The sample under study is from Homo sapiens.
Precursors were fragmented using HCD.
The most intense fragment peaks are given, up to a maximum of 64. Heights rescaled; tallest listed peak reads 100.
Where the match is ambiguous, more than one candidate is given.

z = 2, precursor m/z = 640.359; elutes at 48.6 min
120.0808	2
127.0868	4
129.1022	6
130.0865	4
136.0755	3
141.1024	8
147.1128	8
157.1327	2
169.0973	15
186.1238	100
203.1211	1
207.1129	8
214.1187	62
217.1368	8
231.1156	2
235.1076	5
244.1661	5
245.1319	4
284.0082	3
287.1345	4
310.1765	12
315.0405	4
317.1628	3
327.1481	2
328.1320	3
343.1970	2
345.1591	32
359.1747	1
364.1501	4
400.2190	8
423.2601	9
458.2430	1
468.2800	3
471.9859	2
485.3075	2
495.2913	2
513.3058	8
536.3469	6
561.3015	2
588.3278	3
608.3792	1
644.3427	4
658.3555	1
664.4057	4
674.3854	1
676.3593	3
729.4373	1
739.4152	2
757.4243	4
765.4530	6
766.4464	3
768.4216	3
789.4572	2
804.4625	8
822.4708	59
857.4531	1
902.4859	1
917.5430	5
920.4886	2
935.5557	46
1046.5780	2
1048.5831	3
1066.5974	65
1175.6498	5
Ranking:
#1 NVMLGTQLLYK - 99%
Molecular formula: C58H98N14O16S | Calculated mass: 1278.7006 Da | Matched intensity: 80% | Cleavages seen: 9 of 10 | Order not fixed by the main ion series: N1-V2
Fragment matches: 129.1022 y1-H2O; 130.0865 y1-NH3; 136.0755 imm Y; 147.1128 y1; 186.1238 a2; 203.1211 int. VM-CO; 214.1187 b2; 217.1368 int. ML-CO; 231.1156 int. VM; 245.1319 int. ML; 287.1345 int. GTQ; 310.1765 y2; 317.1628 a3; 327.1481 b3-H2O; 328.1320 b3-NH3; 343.1970 int. TQL; 345.1591 b3; 400.2190 int. LGTQ; 423.2601 y3; 458.2430 b4; 468.2800 y8++; 536.3469 y4; 664.4057 y5; 765.4530 y6; 804.4625 y7-H2O; 822.4708 y7; 857.4531 b8; 917.5430 y8-H2O; 935.5557 y8; 1048.5831 y9-H2O; 1066.5974 y9